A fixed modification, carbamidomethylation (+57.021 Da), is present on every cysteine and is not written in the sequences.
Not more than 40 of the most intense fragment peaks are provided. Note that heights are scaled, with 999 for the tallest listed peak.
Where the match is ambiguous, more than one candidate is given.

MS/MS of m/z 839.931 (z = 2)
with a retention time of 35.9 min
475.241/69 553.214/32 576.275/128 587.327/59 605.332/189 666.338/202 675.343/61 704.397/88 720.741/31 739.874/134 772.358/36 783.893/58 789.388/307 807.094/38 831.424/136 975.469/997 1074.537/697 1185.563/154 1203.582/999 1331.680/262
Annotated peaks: 576.275 is y(5) | 675.343 is y(6) | 789.388 is y(7) | 975.469 is y(8) | 1074.537 is y(9) | 1203.582 is y(10) | 1331.680 is y(11) | 666.338 is y(11)++ | 739.874 is y(12)++ | 605.332 is b(5) | 704.397 is b(6) | 772.358 is y(7)-NH3 | 1185.563 is y(10)-H2O | 587.327 is b(5)-H2O | 831.424 is prec-NH3++
Top candidate: LSFKEVWNVTEGNR
How sure: near certain
Could also be: none close
Elemental formula: C75H115N21O23 | Share of listed intensity explained: 95% | Backbone bonds with an ion: 8 of 13 | Protein: Probable peroxygenase 3 (PXG3, O22788) | Measured neutral mass: 1677.847 Da | Order not fixed by the main ion series: L1-S2, T10-R14

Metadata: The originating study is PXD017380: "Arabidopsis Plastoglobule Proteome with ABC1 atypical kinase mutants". Source species: Arabidopsis thaliana. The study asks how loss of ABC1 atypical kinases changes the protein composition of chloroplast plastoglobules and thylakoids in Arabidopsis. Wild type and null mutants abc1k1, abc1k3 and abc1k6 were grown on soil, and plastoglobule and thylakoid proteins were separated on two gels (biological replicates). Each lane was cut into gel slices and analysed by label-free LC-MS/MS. The sample: strain: Col-0; time: 2.5 weeks growth; medium: soil, 16 hour photoperiod. The peptides result from digestion with trypsin. Instrument = Q Exactive.